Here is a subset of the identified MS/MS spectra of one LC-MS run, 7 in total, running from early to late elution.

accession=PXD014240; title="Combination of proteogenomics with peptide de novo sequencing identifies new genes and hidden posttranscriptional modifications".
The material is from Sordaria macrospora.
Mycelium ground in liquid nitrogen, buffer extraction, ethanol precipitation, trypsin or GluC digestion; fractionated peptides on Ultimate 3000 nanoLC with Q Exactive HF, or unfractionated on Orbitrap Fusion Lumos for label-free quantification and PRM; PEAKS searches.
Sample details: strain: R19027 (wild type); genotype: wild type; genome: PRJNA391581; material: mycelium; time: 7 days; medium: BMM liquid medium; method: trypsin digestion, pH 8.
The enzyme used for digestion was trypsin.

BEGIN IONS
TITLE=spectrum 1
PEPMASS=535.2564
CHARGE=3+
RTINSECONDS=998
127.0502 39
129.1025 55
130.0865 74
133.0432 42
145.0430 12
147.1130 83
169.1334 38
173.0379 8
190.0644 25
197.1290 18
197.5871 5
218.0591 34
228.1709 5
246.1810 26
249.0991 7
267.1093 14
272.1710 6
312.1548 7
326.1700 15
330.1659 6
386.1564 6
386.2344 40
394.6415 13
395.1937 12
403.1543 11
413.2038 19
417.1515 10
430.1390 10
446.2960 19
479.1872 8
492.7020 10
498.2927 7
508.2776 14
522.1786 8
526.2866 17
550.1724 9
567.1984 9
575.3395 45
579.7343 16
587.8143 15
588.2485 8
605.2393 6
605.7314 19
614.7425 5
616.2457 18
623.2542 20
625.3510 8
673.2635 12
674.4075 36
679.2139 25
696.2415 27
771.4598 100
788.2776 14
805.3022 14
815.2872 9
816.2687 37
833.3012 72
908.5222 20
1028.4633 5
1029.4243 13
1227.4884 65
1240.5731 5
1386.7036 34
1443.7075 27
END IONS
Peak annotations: 147.1130 is y1; 246.1810 is y2; 446.2960 is y4; 575.3395 is y5; 674.4075 is y6; 771.4598 is y7; 386.2344 is y7^2; 908.5222 is y8; 587.8143 is y10^2; 1386.7036 is y12; 218.0591 is b2; 430.1390 is b4; 567.1984 is b5; 696.2415 is b6; 833.3012 is b7; 417.1515 is b7^2; 1029.4243 is b9; 579.7343 is b10^2; 623.2542 is b11^2; 129.1025 is y1-18; 130.0865 is y1-17; 228.1709 is y2-18; 815.2872 is b7-18; 1227.4884 is b11-18; 133.0432 is a1; 190.0644 is a2; 805.3022 is a7; 169.1334 is internal-PV-28; 197.1290 is internal-PV; 249.0991 is internal-HE-18; 267.1093 is internal-HE; 312.1548 is internal-ESL-18; 326.1700 is internal-PVE; 330.1659 is internal-ESL; 413.2038 is internal-PVES; 479.1872 is internal-PDHE; 526.2866 is internal-PVESL; 616.2457 is internal-PDHEH; 625.3510 is internal-PVESLV
Proposed peptide: C[+57.0215]GPDHEHPVESLVK
How sure: near certain
Modified residues: carbamidomethylation on C1
Matched intensity: 77%
Protein match: allantoicase (SMACR_02497, A0A8S8ZGK0)
Neutral mass: 1602.747 Da

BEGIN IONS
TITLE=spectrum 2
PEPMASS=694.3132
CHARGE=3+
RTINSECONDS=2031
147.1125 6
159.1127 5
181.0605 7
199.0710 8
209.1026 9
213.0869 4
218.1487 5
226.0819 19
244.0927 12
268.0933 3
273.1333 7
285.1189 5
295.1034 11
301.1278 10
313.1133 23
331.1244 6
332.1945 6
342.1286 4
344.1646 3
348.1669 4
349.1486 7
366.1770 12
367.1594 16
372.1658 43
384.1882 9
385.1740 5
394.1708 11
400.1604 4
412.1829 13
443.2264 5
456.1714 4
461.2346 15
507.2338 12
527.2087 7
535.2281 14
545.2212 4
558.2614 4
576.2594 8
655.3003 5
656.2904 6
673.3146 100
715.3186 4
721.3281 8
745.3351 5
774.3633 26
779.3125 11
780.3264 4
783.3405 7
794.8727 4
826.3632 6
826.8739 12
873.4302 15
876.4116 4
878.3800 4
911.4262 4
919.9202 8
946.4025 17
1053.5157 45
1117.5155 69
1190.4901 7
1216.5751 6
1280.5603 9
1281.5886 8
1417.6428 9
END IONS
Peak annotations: 147.1125 is y1; 218.1487 is y2; 332.1945 is y3; 461.2346 is y4; 576.2594 is y5; 673.3146 is y6; 774.3633 is y7; 873.4302 is y8; 1117.5155 is y10; 1417.6428 is y12; 826.3632 is y14^2; 244.0927 is b2; 331.1244 is b3; 443.2264 is y4-18; 655.3003 is y6-18; 656.2904 is y6-17; 1053.5157 is y10-64; 1216.5751 is y11-64; 226.0819 is b2-18; 313.1133 is b3-18; 412.1829 is b4-18; 783.3405 is b7-18; 946.4025 is b8-18; 1190.4901 is b10-18; 209.1026 is internal-AH; 213.0869 is internal-PD; 273.1333 is internal-HY-28; 301.1278 is internal-HY; 342.1286 is internal-PDE; 344.1646 is internal-PM[+15.9949]V; 372.1658 is internal-YAH; 456.1714 is internal-PDEN; 527.2087 is internal-PDENA; 535.2281 is internal-YAHY
Proposed peptide: ENSVYAHYPM[+15.9949]VTPDENAK
How sure: near certain
Modified residues: oxidation on M10
Matched intensity: 72%
Protein match: Linoleate diol synthase (SMACR_09193, A0A8S9A3N1)
Neutral mass: 2079.918 Da

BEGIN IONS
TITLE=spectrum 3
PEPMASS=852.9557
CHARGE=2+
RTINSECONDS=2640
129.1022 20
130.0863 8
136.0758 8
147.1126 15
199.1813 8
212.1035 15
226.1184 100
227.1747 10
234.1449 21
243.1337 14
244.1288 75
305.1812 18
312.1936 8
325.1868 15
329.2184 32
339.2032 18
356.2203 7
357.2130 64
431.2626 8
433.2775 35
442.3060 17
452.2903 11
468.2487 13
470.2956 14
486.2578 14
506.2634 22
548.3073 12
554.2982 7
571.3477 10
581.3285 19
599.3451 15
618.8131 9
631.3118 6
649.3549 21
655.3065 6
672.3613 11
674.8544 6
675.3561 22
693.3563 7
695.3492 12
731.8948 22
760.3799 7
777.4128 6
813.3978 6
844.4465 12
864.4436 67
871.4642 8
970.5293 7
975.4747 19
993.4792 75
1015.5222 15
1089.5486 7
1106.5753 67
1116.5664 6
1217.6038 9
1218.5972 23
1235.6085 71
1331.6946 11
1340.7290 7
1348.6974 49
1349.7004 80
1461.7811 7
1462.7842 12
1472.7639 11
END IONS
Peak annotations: 147.1126 is y1; 234.1449 is y2; 305.1812 is y3; 433.2775 is y4; 548.3073 is y5; 649.3549 is y6; 777.4128 is y7; 864.4436 is y8; 993.4792 is y9; 1106.5753 is y10; 1235.6085 is y11; 1348.6974 is y12; 674.8544 is y12^2; 1461.7811 is y13; 244.1288 is b3; 357.2130 is b4; 470.2956 is b5; 599.3451 is b6; 129.1022 is y1-18; 130.0863 is y1-17; 760.3799 is y7-17; 975.4747 is y9-18; 1089.5486 is y10-17; 1217.6038 is y11-18; 1218.5972 is y11-17; 1331.6946 is y12-17; 226.1184 is b3-18; 339.2032 is b4-18; 452.2903 is b5-18; 581.3285 is b6-18; 329.2184 is a4; 442.3060 is a5; 571.3477 is a6; 844.4465 is parent-17^2; 199.1813 is internal-IL-28; 227.1747 is internal-IL; 243.1337 is internal-LE; 356.2203 is internal-ILE; 1349.7004 is y12 isotope; 1462.7842 is y13 isotope
Proposed peptide: GSVILELESQTDKASK
How sure: near certain
Modified residues: none
Matched intensity: 80%
Protein match: Leukotriene A(4) hydrolase (SMACR_06601, A0A8S9A0U2)
Neutral mass: 1703.897 Da

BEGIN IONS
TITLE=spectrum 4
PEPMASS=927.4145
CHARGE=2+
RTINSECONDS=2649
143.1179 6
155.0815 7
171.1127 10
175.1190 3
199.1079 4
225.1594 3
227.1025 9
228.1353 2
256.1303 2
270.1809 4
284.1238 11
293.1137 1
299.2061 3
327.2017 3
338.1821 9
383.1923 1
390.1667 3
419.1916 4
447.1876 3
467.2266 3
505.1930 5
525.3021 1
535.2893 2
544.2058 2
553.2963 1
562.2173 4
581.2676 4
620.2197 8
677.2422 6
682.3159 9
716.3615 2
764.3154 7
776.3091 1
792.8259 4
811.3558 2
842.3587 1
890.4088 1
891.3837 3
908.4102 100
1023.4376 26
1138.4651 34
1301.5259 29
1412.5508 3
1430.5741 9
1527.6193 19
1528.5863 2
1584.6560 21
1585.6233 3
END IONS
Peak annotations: 175.1190 is y1; 338.1821 is y2; 467.2266 is y3; 581.2676 is y4; 682.3159 is y5; 811.3558 is y6; 908.4102 is y7; 1023.4376 is y8; 1138.4651 is y9; 1301.5259 is y10; 1430.5741 is y11; 1527.6193 is y12; 764.3154 is y12^2; 1584.6560 is y13; 792.8259 is y13^2; 842.3587 is y14^2; 171.1127 is b2; 270.1809 is b3; 327.2017 is b4; 553.2963 is b6; 716.3615 is b7; 891.3837 is y7-17; 1412.5508 is y11-18; 535.2893 is b6-18; 143.1179 is a2; 299.2061 is a4; 525.3021 is a6; 155.0815 is internal-GP; 199.1079 is internal-PE-28; 227.1025 is internal-PE; 284.1238 is internal-GPE; 293.1137 is internal-EY; 383.1923 is internal-VGPE; 390.1667 is internal-PEY; 447.1876 is internal-GPEY; 505.1930 is internal-PEYD; 620.2197 is internal-PEYDD
Proposed peptide: GLVGPEYDDPETNEYR
How sure: near certain
Modified residues: none
Matched intensity: 93%
Protein match: Transcription elongation factor Spt6 (SMACR_06525, A0A8S8ZCZ9)
Neutral mass: 1852.814 Da

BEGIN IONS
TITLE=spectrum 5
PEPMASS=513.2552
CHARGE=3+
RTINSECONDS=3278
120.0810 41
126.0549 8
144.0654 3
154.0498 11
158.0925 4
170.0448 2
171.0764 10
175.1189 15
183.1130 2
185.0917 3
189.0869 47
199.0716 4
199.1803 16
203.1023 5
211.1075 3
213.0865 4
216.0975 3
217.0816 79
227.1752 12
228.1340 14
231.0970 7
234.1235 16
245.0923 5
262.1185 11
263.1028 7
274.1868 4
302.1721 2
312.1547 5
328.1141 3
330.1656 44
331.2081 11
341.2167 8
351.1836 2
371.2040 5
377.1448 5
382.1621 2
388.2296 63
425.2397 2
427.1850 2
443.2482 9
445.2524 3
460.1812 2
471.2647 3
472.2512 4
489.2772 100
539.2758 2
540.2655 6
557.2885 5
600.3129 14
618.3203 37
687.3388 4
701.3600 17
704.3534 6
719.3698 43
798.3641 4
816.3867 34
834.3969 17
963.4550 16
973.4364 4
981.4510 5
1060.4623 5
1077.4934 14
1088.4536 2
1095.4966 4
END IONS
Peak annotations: 175.1189 is y1; 274.1868 is y2; 331.2081 is y3; 388.2296 is y4; 489.2772 is y5; 618.3203 is y6; 719.3698 is y7; 834.3969 is y8; 1095.4966 is y10; 217.0816 is b2; 330.1656 is b3; 443.2482 is b4; 557.2885 is b5; 704.3534 is b6; 158.0925 is y1-17; 371.2040 is y4-17; 471.2647 is y5-18; 472.2512 is y5-17; 600.3129 is y6-18; 701.3600 is y7-18; 351.1836 is y7-18^2; 816.3867 is y8-18; 963.4550 is y9-18; 1077.4934 is y10-18; 199.0716 is b2-18; 312.1547 is b3-18; 425.2397 is b4-18; 539.2758 is b5-18; 540.2655 is b5-17; 687.3388 is b6-17; 189.0869 is a2; 302.1721 is a3; 199.1803 is internal-LL-28; 203.1023 is internal-TE-28; 213.0865 is internal-TE-18; 216.0975 is internal-TGG; 227.1752 is internal-LL; 228.1340 is internal-LN; 231.0970 is internal-TE; 234.1235 is internal-NF-28; 262.1185 is internal-NF; 263.1028 is internal-FD; 341.2167 is internal-LLN; 377.1448 is internal-NFD; 120.0810 is imm(F)
Proposed peptide: SELLNFDTETGGVR
How sure: near certain
Modified residues: none
Matched intensity: 90%
Protein match: PITH domain-containing protein (SMACR_05952, A0A8S8ZSY9)
Neutral mass: 1536.744 Da

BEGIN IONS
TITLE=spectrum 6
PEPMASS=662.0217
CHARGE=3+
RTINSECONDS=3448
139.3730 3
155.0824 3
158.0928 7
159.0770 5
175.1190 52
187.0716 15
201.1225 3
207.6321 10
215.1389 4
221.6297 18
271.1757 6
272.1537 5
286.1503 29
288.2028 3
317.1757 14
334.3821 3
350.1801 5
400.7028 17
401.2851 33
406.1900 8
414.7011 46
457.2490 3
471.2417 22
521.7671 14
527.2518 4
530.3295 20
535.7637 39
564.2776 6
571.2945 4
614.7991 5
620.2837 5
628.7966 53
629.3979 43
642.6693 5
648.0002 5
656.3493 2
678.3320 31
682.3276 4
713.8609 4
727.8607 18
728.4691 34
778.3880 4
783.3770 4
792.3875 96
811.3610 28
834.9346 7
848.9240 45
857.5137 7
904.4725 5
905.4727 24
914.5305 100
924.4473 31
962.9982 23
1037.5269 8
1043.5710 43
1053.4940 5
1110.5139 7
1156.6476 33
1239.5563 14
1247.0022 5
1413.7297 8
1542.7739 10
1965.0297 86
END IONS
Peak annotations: 175.1190 is y1; 288.2028 is y2; 401.2851 is y3; 530.3295 is y4; 629.3979 is y5; 728.4691 is y6; 857.5137 is y7; 914.5305 is y8; 1043.5710 is y9; 1156.6476 is y10; 221.6297 is b3^2; 571.2945 is b4; 286.1503 is b4^2; 350.1801 is b5^2; 414.7011 is b6^2; 471.2417 is b7^2; 535.7637 is b8^2; 564.2776 is b9^2; 628.7966 is b10^2; 678.3320 is b11^2; 727.8607 is b12^2; 792.3875 is b13^2; 848.9240 is b14^2; 905.4727 is b15^2; 158.0928 is y1-17; 271.1757 is y2-17; 682.3276 is b5-17; 811.3610 is b6-17; 406.1900 is b6-17^2; 924.4473 is b7-17; 1053.4940 is b8-17; 527.2518 is b8-17^2; 1110.5139 is b9-17; 1239.5563 is b10-17; 620.2837 is b10-17^2; 783.3770 is b13-18^2; 656.3493 is parent-17^3; 159.0770 is internal-EG-28; 187.0716 is internal-EG
Proposed peptide: RREEQELEGEVVELLR
How sure: near certain
Modified residues: none
Matched intensity: 79%
Protein match: E3 ubiquitin-protein ligase CHIP (SMACR_01151, A0A8S8ZLR8)
Neutral mass: 1983.043 Da

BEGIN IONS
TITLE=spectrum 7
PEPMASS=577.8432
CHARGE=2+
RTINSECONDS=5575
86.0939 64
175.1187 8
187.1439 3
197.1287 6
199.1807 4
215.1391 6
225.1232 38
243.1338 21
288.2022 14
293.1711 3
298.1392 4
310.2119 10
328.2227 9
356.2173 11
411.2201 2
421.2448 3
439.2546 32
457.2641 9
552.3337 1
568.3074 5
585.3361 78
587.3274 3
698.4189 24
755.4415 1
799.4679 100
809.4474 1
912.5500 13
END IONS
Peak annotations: 175.1187 is y1; 288.2022 is y2; 585.3361 is y5; 293.1711 is y5^2; 698.4189 is y6; 799.4679 is y7; 912.5500 is y8; 243.1338 is b2; 356.2173 is b3; 457.2641 is b4; 568.3074 is y5-17; 225.1232 is b2-18; 439.2546 is b4-18; 552.3337 is b5-18; 215.1391 is a2; 328.2227 is a3; 298.1392 is internal-PAE; 411.2201 is internal-LPAE
Proposed peptide: [+42.0106]-SLITLPAELR
How sure: near certain
Modified residues: acetylation on the N-terminus
Matched intensity: 80%
Protein match: F-box domain-containing protein (SMACR_09598, A0A8S8ZFE2)
Neutral mass: 1153.672 Da